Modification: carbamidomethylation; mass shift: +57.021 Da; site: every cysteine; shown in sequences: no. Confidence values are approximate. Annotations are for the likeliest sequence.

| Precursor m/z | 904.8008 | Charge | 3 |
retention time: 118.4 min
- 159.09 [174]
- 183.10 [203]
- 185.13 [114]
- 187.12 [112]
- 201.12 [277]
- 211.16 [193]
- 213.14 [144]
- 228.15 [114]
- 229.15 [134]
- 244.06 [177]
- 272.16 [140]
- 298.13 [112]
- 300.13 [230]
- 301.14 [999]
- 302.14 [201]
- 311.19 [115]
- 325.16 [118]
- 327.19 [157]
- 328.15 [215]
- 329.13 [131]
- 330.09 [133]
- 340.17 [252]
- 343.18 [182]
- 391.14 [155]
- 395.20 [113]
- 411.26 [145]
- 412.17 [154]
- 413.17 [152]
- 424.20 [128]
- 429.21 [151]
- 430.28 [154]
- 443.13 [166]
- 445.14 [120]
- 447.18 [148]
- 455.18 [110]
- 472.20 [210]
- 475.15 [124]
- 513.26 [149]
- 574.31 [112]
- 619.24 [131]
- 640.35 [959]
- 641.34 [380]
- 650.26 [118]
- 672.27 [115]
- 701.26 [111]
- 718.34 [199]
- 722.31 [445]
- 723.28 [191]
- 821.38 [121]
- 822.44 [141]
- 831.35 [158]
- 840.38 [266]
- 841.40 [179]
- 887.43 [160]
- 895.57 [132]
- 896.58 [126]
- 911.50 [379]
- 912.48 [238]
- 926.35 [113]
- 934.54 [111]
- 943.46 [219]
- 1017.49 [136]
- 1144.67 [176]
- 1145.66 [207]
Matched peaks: 301.14 [y3]; 430.28 [y4]; 272.16 [y5++]; 640.35 [y6]; 840.38 [y8]; 911.50 [y9]; 229.15 [b2]; 343.18 [b3]; 472.20 [b4]; 619.24 [b5]; 718.34 [b6]; 831.35 [b7]; 1017.49 [b8]; 187.12 [y2-NH3]; 412.17 [y4-H2O]; 822.44 [y8-H2O]; 325.16 [b3-H2O]; 455.18 [b4-NH3]; 701.26 [b6-NH3]; 201.12 [a2]; 159.09 [imm(W)]; 641.34 [y6 isotope]; 841.40 [y8 isotope]; 912.48 [y9 isotope]
Interpretation: DLNEFVLWLEEADNIASIPLEPGK - 99%
Elemental formula: C124H190N28O40
Monoisotopic mass: 2711.3694 Da
Mass error: +4.1 ppm
Bond coverage: 13 of 23
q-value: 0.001
Organism: Homo sapiens
Precursor neutral mass: 2711.381 Da
Order not fixed by the main ion series: D1-L2, L9-I15, S17-I18, P22-K24

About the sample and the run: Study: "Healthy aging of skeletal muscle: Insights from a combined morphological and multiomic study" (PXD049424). Organism(s): Homo sapiens. The sample: material: skeletal muscle biopsy; clinical group: healthy (no neuromuscular disorder); extract: whole tissue protein lysate, tryptic digest. Protease used: trypsin. Spectra were acquired by HCD fragmentation; the instrument was Orbitrap Fusion Lumos. Fragments were measured at unit resolution, so match them within 0.5 m/z.